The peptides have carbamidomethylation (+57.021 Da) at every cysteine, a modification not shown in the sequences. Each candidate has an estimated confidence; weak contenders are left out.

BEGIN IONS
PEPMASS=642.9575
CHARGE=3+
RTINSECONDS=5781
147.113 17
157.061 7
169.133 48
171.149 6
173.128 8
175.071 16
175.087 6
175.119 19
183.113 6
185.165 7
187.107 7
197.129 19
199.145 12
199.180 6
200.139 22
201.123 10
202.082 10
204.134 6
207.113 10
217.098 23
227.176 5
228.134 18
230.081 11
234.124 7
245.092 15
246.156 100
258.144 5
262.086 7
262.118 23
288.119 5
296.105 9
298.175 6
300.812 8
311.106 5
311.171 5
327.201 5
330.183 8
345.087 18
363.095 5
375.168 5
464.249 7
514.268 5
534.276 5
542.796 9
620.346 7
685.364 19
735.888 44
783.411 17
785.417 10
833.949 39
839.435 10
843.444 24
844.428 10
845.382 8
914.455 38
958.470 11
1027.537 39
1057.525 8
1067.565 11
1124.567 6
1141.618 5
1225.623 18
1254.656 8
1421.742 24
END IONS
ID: DSCYM[Oxidation]NIIMYRPYGK
Posterior probability: 99%
Other contenders: none close
Modified residues: oxidation on M5 | Molecular formula: C84H127N21O25S3 | Monoisotopic mass: 1925.8474 Da | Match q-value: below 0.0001 | Protein: L-gulonolactone oxidase (Gulo, P10867) | Residues: 358-372 | Taxon: Rattus norvegicus | Observed mass: 1925.851 Da | Order not fixed by the main ion series: D1-C3, Y4-M5, N6-I7, P12-Y13
Identified fragments: 147.11 y1 +K, 204.13 y2 +G, 464.25 y4 +PY, 620.35 y5 +R, 783.41 y6 +Y, 914.46 y7 +M, 1027.54 y8 +I, 514.27 y8²⁺, 1254.66 y10 +NI, 363.10 b3 +DSC, 187.11 y2-NH3, 345.09 b3-H2O, 175.07 a2, 375.17 M[Oxidation]NI internal

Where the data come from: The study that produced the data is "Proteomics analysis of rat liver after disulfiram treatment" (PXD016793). The biological source of the sample is Rattus norvegicus. The proteins had been digested by trypsin. Which instrument and fragmentation? Q Exactive and HCD.